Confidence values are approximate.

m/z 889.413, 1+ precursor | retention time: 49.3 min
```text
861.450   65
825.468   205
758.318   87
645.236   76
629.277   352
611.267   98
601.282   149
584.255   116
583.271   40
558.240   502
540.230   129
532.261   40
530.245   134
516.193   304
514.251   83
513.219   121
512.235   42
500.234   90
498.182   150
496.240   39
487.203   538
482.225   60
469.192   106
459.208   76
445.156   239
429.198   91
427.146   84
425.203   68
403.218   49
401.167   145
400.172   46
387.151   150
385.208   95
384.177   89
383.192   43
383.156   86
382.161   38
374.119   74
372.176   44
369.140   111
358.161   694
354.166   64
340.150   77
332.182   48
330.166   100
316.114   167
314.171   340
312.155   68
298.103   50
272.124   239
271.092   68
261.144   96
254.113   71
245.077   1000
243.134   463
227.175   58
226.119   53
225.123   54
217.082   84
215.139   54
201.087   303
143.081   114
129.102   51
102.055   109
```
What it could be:
* DEIEAAEL 99%
Molecular formula: C37H60N8O17
Monoisotopic mass: 888.4076 Da
Share of listed intensity explained: 67%
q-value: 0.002
Neutral mass: 888.406 Da
Order not fixed by the main ion series: D1-E2
Ions assigned:
- Imm-E, 102.055
- int AA, 143.081
- int EA, 201.087
- a2, 217.082
- y2-H2O, 243.134
- b2, 245.077
- int EAA-H2O, 254.113
- y2, 261.144
- int EAA, 272.124
- y3-H2O, 314.171
- a3, 330.166
- y3, 332.182
- int EIE-H2O, 354.166
- b3, 358.161
- int EIE, 372.176
- y4-H2O, 385.208
- int EAAE, 401.167
- y4, 403.218
- a4, 459.208
- b4-H2O, 469.192
- b4, 487.203
- y5-H2O, 514.251
- a5, 530.245
- y5, 532.261
- b5-H2O, 540.230
- b5, 558.240
- a6, 601.282
- b6-H2O, 611.267
- b6, 629.277
- b7, 758.318

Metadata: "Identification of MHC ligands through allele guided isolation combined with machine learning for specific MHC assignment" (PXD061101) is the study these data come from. Taxon: Homo sapiens. Sample details: strain: LP-1; material: cell line MHC class I immunopeptides; extract: 35% acetonitrile C18 elution. No protease was added before measurement. Mass spectrometer Q Exactive, fragmentation HCD.